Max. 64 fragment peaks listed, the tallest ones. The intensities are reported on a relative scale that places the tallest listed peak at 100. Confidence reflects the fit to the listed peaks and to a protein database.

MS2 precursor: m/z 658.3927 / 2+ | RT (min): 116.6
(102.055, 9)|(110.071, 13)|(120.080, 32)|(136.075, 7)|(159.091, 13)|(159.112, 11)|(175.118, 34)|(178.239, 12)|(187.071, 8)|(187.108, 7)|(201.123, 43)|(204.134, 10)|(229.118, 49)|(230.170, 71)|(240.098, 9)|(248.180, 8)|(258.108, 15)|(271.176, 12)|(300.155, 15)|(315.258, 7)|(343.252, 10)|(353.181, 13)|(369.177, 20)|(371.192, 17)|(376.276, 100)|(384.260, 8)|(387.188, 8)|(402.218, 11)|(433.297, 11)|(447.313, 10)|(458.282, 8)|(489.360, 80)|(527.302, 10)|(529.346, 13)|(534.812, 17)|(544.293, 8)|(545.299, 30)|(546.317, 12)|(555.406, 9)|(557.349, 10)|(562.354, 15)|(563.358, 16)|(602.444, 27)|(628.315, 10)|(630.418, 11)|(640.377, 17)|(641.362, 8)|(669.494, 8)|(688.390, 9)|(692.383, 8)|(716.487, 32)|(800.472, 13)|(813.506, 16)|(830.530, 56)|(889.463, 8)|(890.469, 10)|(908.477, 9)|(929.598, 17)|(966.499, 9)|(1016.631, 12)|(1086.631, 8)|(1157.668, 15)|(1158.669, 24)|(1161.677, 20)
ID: DLASVNNLLK(+229.16), confident
Mods: a TMT 6/10/11-plex tag on K10; Calculated monoisotopic mass: 1314.7710 Da; Share of listed intensity explained: 48%; Source protein: Spectrin alpha, non-erythrocytic 1 (SPTAN1, A0ABI8AFI9); Organism: Felis catus; Measured neutral mass: 1314.771 Da; Stretches of unproven order: D1-L2
Fragment annotation: internal-SV-CO at 159.11, internal-SV at 187.11, a2 at 201.12, b2 at 229.12, intact tag at 230.17, b3 at 300.16, b4-H2O at 369.18, y1 at 376.28, b4 at 387.19, y2 at 489.36, y3 at 602.44, y4 at 716.49, y5-NH3 at 813.51, y5 at 830.53, y6 at 929.60, y7 at 1016.63

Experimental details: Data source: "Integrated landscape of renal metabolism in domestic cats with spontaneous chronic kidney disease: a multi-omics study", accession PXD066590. The specimen is from Felis catus. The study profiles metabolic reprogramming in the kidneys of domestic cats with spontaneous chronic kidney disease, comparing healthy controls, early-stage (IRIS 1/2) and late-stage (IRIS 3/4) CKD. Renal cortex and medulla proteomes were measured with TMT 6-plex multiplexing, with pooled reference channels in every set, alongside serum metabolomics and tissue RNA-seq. Experimental condition: material: kidney cortex. Protein digestion was performed with trypsin. Acquired on Orbitrap Fusion Lumos.